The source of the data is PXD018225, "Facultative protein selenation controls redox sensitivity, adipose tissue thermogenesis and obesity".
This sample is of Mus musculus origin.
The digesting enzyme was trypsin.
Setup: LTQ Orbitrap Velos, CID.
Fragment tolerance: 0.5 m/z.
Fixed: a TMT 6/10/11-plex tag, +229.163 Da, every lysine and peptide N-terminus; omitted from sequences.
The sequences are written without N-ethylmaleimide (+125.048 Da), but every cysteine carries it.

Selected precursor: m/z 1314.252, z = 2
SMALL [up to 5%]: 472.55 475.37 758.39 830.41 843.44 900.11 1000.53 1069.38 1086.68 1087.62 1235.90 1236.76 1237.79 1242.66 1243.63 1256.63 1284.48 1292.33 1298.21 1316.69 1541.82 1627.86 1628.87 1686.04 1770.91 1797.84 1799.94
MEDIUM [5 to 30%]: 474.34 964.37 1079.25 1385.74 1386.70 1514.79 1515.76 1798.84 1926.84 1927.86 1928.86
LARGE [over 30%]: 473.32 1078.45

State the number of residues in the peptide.
19 amino acid residues.

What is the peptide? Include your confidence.
* RPFTQNLGLEELGIELDPK (confidence 99%)

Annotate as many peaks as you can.
473.32 is y2; 474.34 is y2 isotope; 830.41 is y5; 1000.53 is y7; 1078.45 is b17++; 1086.68 is b7; 1242.66 is y9; 1243.63 is y9 isotope; 1256.63 is b9; 1385.74 is b10; 1514.79 is b11; 1541.82 is y12; 1627.86 is b12; 1628.87 is b12 isotope; 1797.84 is b14

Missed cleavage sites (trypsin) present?
Count: 0.

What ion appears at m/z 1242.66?
Peak at m/z 1242.66, assigned y9: the last 9 residues (ELGIELDPK), charge 1+.

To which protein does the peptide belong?
Dihydrolipoyl dehydrogenase, mitochondrial (Dld, O08749), residues 316 to 334.